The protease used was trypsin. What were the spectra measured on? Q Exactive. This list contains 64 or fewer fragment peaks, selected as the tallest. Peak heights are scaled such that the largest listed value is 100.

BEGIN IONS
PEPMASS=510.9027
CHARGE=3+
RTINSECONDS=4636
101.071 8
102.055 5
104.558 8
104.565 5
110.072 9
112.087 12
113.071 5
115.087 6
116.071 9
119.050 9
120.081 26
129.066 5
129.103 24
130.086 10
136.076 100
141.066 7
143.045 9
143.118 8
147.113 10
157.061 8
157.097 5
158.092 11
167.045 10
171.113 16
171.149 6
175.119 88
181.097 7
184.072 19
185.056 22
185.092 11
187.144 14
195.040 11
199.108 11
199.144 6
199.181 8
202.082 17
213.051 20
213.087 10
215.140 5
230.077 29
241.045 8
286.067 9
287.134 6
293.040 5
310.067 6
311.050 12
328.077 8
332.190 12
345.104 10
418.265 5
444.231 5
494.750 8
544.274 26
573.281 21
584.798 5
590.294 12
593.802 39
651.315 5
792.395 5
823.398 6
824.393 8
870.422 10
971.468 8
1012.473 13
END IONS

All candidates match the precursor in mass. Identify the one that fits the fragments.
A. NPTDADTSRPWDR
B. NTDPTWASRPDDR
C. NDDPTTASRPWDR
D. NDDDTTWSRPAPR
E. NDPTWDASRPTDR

Selected: C, NDDPTTASRPWDR.

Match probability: 0.99
Interpreted peaks: imm. R-NH3 at 112.087, y1-NH3 at 158.092, y1 at 175.119, a2 at 202.082, b2-NH3 at 213.051, b2 at 230.077, b3-NH3 at 328.077, b3 at 345.104, y7++ at 444.231, y8++ at 494.750, y4 at 573.281, y10-H2O++ at 584.798, y10++ at 593.802, y11++ at 651.315, y7-NH3 at 870.422, y8-NH3 at 971.468
Likely also present: KAGEGFYAYPDGQK/3 at m/z 510.91, with y1 at 147.113, y3 at 332.190, y5 at 544.274, b6 at 590.294, b8 at 824.393